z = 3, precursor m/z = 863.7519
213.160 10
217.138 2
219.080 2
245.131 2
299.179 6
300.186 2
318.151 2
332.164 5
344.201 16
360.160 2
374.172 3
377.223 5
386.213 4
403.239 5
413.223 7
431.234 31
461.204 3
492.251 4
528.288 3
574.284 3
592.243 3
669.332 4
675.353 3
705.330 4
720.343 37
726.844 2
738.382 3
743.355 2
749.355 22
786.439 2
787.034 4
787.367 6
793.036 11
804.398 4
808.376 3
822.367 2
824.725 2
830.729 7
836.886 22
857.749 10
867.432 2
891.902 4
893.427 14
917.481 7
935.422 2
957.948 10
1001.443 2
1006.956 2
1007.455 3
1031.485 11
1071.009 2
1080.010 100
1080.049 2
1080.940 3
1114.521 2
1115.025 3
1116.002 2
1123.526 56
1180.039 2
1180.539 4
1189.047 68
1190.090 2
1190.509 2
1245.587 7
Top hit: VLMSPFEIGYDAQRDEFVDMVK
Estimated confidence: almost certain, 99%
Also possible: nothing close
Modifications: none; Error: +1.8 ppm; Explained intensity: 82%; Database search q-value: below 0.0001; Neutral mass: 2588.234 Da
Ion assignments: 213.160 b2, 217.138 internal LM-CO, 219.080 internal MS, 245.131 internal LM, 332.164 internal LMS, 344.201 b3, 374.172 internal PFE, 377.223 y3, 403.239 a4, 413.223 b4-H2O, 431.234 b4, 461.204 internal SPFE, 492.251 y4, 528.288 b5, 669.332 y11^2+, 675.353 b6, 726.844 y12^2+, 738.382 y6, 749.355 y19^3+, 793.036 y20^3+, 804.398 b7, 808.376 y13^2+, 830.729 y21^3+, 836.886 y14^2+, 857.749 prec-H2O^3+, 867.432 y7, 893.427 y15^2+, 917.481 b8, 957.948 y16^2+, 1031.485 y17^2+, 1071.009 y18-H2O^2+, 1080.010 y18^2+, 1114.521 y19-H2O^2+, 1115.025 y19-H2O^2+ iso1, 1123.526 y19^2+, 1180.039 y20-H2O^2+, 1180.539 y20-NH3^2+, 1189.047 y20^2+, 1245.587 y21^2+

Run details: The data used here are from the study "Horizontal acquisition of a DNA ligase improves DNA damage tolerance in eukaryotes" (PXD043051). This sample is of Adineta vaga origin. Sample details: material: whole animal soluble protein extract. Digestion of the proteins employed trypsin. Spectra from timsTOF Pro.